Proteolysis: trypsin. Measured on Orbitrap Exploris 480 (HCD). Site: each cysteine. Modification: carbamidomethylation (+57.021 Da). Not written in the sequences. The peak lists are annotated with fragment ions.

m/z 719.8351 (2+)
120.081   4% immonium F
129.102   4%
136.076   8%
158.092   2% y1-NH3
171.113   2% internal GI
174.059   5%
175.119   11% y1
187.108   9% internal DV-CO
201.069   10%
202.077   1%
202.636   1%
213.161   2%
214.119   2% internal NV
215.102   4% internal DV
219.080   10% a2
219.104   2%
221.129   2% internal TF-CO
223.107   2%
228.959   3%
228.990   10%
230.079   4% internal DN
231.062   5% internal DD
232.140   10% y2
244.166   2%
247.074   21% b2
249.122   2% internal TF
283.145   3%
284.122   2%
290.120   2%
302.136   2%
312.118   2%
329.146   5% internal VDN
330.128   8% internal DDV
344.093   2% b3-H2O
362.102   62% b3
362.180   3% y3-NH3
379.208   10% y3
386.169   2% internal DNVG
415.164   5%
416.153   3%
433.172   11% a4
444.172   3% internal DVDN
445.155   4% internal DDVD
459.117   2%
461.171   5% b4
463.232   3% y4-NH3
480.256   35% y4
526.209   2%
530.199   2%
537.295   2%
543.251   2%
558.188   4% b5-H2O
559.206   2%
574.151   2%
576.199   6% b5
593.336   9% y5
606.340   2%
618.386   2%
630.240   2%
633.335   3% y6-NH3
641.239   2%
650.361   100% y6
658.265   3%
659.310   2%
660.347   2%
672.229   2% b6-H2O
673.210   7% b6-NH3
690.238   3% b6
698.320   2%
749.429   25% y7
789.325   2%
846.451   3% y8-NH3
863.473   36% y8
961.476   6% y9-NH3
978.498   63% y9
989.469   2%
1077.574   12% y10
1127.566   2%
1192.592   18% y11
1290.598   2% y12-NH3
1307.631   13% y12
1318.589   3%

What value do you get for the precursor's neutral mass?
The m/z less the proton mass (1.00728), all multiplied by 2, is 1437.656 Da.

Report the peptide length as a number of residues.
Residues: 13.

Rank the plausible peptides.
MDDVDNVGITFGR
P(correct): 99%

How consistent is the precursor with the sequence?
The theoretical m/z is 719.8352, which gives an error of -0.1 ppm.

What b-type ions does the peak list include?
b2, b3, b4, b5 and b6.